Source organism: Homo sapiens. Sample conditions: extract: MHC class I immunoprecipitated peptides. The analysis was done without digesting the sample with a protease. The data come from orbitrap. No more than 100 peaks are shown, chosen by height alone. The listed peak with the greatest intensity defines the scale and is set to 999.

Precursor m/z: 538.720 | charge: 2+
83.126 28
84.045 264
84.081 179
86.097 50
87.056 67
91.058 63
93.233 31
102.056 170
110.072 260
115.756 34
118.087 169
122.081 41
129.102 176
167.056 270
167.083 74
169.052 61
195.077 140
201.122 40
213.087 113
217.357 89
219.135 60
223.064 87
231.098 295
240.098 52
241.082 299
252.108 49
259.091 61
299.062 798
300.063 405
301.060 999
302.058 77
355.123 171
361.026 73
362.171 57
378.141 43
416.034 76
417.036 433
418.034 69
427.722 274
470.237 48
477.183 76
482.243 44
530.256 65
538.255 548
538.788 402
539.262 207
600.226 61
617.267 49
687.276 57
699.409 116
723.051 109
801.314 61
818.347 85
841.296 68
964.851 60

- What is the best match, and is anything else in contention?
    EENSM[+15.9949]HNTV - near certain, 99%

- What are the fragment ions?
  b2-18	241.082
a2	231.098
immonium E-18	84.045
immonium H	110.072
b3-18	355.123
a1	102.056
y1	118.087
y7	818.347
immonium N	87.056
y7-17	801.314
b2	259.091
y2	219.135
y6-17	687.276
y5	617.267
y4	470.237
y2-18	201.122

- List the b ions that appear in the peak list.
  b2.

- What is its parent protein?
  Histone-lysine N-methyltransferase 2C (KMT2C, Q8NEZ4), residues 936 to 944.

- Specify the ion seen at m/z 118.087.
  The identity of the m/z 118.087 peak is y1: the last residue (V), charge 1+.